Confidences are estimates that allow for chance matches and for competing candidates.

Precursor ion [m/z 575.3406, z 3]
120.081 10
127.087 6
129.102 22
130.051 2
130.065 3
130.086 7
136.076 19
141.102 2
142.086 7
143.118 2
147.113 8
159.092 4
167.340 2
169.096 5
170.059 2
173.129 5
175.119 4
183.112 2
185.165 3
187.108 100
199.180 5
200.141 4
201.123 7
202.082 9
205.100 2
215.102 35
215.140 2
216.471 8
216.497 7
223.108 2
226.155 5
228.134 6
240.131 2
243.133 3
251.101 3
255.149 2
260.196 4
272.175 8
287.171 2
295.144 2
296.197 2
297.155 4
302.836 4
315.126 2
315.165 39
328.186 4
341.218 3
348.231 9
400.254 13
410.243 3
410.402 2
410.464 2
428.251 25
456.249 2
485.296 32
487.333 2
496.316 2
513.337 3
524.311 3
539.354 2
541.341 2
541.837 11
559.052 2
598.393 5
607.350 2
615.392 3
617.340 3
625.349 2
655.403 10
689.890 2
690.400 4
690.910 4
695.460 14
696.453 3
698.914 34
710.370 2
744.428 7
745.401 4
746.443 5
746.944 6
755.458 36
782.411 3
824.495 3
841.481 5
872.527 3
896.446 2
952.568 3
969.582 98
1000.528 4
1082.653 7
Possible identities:
  DVLSNLIPKEQARIK - 0.99
Formula: C76H134N22O23; Matched intensity: 68%; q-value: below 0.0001; From protein: Citrate synthase, mitochondrial (Cs, Q9CZU6); Protein positions: 35-49; Species: Mus musculus; Observed mass: 1723.000 Da
Fragment annotation: y1 +K 147.113, y2 +I 260.196, y4 +AR 487.333, y5 +Q 615.392, y6 +E 744.428, y7 +K 872.527, y8 +P 969.582, y8²⁺ 485.296, y9²⁺ +I 541.837, y11²⁺ +NL 655.403, y12²⁺ +S 698.914, y13²⁺ +L 755.458, b2 +DV 215.102, b3 +L 328.186, y1-H2O 129.102, y1-NH3 130.086, y3-NH3²⁺ 200.141, y7-NH3²⁺ 428.251, y12-NH3²⁺ 690.400, y13-NH3²⁺ 746.944, a2 187.108, int(LS-CO) 173.129, int(LS-H2O) 183.112, int(LS) 201.123, int(SN) 202.082, int(PK) 226.155, int(NL) 228.134, int(LSN-H2O) 297.155, int(LSN) 315.165, int(NLI) 341.218

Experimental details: The sample was obtained from Mus musculus. Recorded for this sample: strain: NRAS-mutated mouse melanoma cells; material: cultured melanoma cells; medium: HAM F-12 with 10% fetal bovine serum; extract: anti-ARAF immunoprecipitation, on-bead tryptic digest. The peptides come from proteins digested with trypsin. MS instrument: Q Exactive HF-X | fragmentation: HCD.